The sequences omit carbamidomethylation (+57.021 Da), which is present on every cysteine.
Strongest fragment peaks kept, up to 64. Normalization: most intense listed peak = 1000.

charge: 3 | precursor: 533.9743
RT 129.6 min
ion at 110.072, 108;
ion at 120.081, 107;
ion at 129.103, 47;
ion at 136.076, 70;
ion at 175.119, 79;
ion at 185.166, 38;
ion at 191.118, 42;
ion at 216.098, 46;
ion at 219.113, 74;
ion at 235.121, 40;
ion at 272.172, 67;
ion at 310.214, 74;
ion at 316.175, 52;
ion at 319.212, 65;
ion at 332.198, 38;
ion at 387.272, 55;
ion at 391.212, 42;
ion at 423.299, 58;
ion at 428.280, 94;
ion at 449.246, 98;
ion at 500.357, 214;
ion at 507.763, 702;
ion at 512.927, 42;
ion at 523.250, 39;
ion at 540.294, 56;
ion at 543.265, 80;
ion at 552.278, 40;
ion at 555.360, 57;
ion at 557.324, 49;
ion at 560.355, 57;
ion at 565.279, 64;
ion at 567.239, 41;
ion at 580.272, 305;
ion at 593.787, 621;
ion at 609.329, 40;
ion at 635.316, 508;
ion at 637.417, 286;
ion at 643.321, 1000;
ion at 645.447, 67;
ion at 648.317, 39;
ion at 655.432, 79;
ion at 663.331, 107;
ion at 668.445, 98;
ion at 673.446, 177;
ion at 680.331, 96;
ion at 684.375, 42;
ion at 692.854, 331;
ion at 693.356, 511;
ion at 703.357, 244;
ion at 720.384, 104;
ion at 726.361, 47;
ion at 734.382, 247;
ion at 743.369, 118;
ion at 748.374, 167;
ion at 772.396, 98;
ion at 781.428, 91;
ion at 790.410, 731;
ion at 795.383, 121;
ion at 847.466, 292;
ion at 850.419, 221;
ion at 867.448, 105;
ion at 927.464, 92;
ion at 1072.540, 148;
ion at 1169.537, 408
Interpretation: HPVLLLHPLGGW(diox)TK
Probability correct: 85%
Formula: C76H118N20O18 | Error: +4.9 ppm | Intensity explained: 25% | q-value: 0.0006 | Source protein: Bifunctional 3'-phosphoadenosine 5'-phosphosulfate synthase 2 (PAPSS2, O95340) | Location: 436-449 | Species: Homo sapiens | Measured neutral mass: 1598.901 Da
Ion assignments: imm(H) at 110.072, y1-H2O at 129.103, b2 at 235.121, int. PVL at 310.214, b3-H2O at 316.175, int. PVLL at 423.299, y4 at 523.250, b5 at 560.355, y5 at 580.272, a6 at 645.447, b6-H2O at 655.432, b6 at 673.446, y6 at 693.356, y7-H2O at 772.396, y7 at 790.410, y8 at 927.464

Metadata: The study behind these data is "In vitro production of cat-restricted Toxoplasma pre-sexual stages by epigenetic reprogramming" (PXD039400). Organisms in this study: Homo sapiens and Toxoplasma gondii RH. The sample: strain: RH AP2XII-1 mAID / AP2XI-2 mAID; material: infected human foreskin fibroblast cells; genotype: AP2XII-1 and AP2XI-2 conditional double knockdown (auxin-inducible degron); treatment: indole-3-acetic acid (AP2 depletion); time: 48 h; medium: DMEM with 10% fetal bovine serum. The digest was prepared with trypsin. The experiment used Q Exactive HF as its mass spectrometer.